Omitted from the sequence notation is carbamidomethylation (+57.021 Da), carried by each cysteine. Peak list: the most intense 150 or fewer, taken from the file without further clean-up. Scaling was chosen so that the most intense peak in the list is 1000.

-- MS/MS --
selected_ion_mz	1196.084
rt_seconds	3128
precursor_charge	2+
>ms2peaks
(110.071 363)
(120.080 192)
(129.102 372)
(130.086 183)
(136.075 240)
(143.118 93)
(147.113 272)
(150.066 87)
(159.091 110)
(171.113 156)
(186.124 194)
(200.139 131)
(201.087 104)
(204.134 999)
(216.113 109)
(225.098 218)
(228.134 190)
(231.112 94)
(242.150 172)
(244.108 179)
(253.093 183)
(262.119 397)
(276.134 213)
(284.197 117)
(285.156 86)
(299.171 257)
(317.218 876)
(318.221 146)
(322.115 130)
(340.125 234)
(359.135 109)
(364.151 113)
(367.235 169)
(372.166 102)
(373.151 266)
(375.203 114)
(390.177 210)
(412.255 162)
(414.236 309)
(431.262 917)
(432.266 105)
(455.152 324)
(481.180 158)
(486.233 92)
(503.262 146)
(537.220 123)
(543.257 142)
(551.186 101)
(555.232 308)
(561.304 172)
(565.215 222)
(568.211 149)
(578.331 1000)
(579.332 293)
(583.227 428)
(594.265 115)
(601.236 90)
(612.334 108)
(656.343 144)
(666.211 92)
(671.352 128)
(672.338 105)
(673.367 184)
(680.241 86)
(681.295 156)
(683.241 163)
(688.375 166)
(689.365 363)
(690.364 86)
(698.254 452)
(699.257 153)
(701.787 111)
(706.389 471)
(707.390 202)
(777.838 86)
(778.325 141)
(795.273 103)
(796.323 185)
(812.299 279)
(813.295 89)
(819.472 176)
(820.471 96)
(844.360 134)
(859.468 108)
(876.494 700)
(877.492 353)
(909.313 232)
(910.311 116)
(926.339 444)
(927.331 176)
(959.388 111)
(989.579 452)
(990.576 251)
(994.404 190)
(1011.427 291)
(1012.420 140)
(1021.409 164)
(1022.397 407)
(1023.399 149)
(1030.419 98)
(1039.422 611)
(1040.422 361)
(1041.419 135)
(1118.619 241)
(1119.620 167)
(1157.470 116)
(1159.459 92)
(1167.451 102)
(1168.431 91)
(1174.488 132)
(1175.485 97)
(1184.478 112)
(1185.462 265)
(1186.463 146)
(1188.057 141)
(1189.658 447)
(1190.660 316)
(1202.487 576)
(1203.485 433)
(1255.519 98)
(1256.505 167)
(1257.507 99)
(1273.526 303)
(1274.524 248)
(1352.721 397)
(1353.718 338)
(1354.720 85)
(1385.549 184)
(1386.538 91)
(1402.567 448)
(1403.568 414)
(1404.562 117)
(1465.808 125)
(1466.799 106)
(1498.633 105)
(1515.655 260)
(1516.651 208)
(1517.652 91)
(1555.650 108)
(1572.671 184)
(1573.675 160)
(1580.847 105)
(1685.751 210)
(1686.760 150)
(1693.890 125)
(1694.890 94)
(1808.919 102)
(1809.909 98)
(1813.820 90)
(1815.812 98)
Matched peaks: {"147.113": "y1 +K", "204.134": "y2 +G", "317.218": "y3 +L", "431.262": "y4 +N", "578.331": "y5 +F", "706.389": "y6 +Q", "819.472": "y7 +L", "876.494": "y8 +G", "989.579": "y9 +L", "1118.619": "y10 +E", "1189.658": "y11 +A", "1352.721": "y12 +Y", "1465.808": "y13 +L", "1693.890": "y15 +NN", "1808.919": "y16 +D", "244.108": "b2 +GW", "359.135": "b3 +D", "583.227": "b5 +SH", "698.254": "b6 +D", "812.299": "b7 +N", "926.339": "b8 +N", "1039.422": "b9 +L", "1202.487": "b10 +Y", "1273.526": "b11 +A", "1402.567": "b12 +E", "701.787": "b12(2+)", "1515.655": "b13 +L", "1572.671": "b14 +G", "1685.751": "b15 +L", "1813.820": "b16 +Q", "129.102": "y1-18", "130.086": "y1-17", "186.124": "y2-18", "414.236": "y4-17", "561.304": "y5-17", "689.365": "y6-17", "859.468": "y8-17", "565.215": "b5-18", "680.241": "b6-18", "795.273": "b7-17", "909.313": "b8-17", "1021.409": "b9-18", "1022.397": "b9-17", "1184.478": "b10-18", "1185.462": "b10-17", "1255.519": "b11-18", "1256.505": "b11-17", "1385.549": "b12-17", "1498.633": "b13-17", "1555.650": "b14-17", "777.838": "b14-18(2+)", "778.325": "b14-17(2+)", "216.113": "a2", "555.232": "a5", "1011.427": "a9", "1174.488": "a10", "143.118": "int LG-28", "171.113": "int LG", "200.139": "int NL-28", "201.087": "int AE", "225.098": "int SH", "228.134": "int NL", "242.150": "int LQ", "253.093": "int HD", "262.119": "int FN", "276.134": "int QF", "284.197": "int LGL", "285.156": "int NLG", "299.171": "int GLQ", "322.115": "int DSH-18", "340.125": "int DSH", "364.151": "int YAE", "375.203": "int FNL", "390.177": "int QFN", "412.255": "int LGLQ", "455.152": "int DSHD", "481.180": "int HDNN", "503.262": "int LQFN", "110.071": "imm(H)", "120.080": "imm(F)", "136.075": "imm(Y)", "159.091": "imm(W)", "318.221": "y3 isotope", "432.266": "y4 isotope", "579.332": "y5 isotope", "690.364": "y6-17 isotope", "699.257": "b6 isotope", "707.390": "y6 isotope", "813.295": "b7 isotope", "820.471": "y7 isotope", "877.492": "y8 isotope", "910.311": "b8-17 isotope", "990.576": "y9 isotope", "1023.399": "b9-17 isotope", "1040.422": "b9 isotope", "1041.419": "b9 2nd isotope", "1119.620": "y10 isotope", "1175.485": "a10 isotope", "1186.463": "b10-17 isotope", "1190.660": "y11 isotope", "1203.485": "b10 isotope", "1257.507": "b11-17 isotope", "1274.524": "b11 isotope", "1353.718": "y12 isotope", "1354.720": "y12 2nd isotope", "1403.568": "b12 isotope", "1404.562": "b12 2nd isotope", "1466.799": "y13 isotope", "1516.651": "b13 isotope", "1517.652": "b13 2nd isotope", "1573.675": "b14 isotope", "1686.760": "b15 isotope", "1694.890": "y15 isotope", "1809.909": "y16 isotope"}
Sequence: GWDSHDNNLYAELGLQFNLGK - 90%
Elemental formula: C107H155N29O34
Cleavages seen: 18 of 20
Residues the ladder does not order: G1-W2, S4-H5

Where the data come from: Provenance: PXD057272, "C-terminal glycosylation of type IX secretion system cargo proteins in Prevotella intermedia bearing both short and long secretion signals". The sample was sourced from Prevotella intermedia ATCC 25611 = DSM 20706. Recorded for this sample: strain: ATCC 25611; medium: brain-heart infusion and tryptic soy broth with hemin, vitamin K and cysteine; time: 24 h growth. Enzyme used for proteolysis: trypsin. The instrument in this experiment was Orbitrap Fusion Lumos.